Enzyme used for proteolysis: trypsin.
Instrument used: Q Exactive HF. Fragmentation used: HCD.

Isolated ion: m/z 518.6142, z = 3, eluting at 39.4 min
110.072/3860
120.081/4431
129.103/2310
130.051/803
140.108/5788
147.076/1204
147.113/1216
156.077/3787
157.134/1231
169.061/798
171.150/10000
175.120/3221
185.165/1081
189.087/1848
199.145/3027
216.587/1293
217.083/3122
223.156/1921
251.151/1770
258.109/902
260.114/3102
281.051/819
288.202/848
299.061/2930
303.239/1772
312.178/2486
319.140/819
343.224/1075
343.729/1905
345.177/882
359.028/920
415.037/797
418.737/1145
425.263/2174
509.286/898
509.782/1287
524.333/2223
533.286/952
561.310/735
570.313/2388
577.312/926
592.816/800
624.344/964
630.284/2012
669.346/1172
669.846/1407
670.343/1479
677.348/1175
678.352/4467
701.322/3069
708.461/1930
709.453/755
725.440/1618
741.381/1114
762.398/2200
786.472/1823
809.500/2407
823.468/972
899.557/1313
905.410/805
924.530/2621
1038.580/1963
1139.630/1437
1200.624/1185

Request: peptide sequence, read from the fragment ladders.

Given a precursor m/z of 518.6142 and a charge of 3+, the neutral mass equals 1552.821 Da.

y series | from C-terminus | start H2O + H+ (19.018):
y1 156.077: +137.059 = H
y2 312.178: +156.101 = R
y3 425.263: +113.085 = L/I
y4 524.333: +99.070 = V
y? 708.461: +184.128 = tentatively A + L/I, order unknown
y? 809.500: +101.039 = T
y? 924.530: +115.030 = D
y? 1038.580: +114.050 = N
y? 1139.630: +101.050 = T
The whole peptide (MH+) lies 414.20 above the last y ion, matching a gap (residues unknown)

The steps fix [414.20]TNDT[184.128]VLRH, where a mass stands for residues that they leave open. Read L as L or I.

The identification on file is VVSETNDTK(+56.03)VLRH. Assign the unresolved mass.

Gap 414.20 -> VVSE (414.211)
Gap 184.128 -> K(+56.03) (184.121)
Total: 1552.821 Da calculated, 1552.821 Da from the precursor.

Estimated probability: 90%
Peak annotations:
ion	m/z
imm H	110.072
y1	156.077
a2	171.150
b2	199.145
y2	312.178
y3	425.263
y4	524.333
y9-H2O++	561.310
y9++	570.313
y11-H2O++	669.346
y11-NH3++	669.846
y11-NH3++ iso1	670.343
y11++	678.352
y5	708.461
y6	809.500
y7	924.530
y8	1038.580
y9	1139.630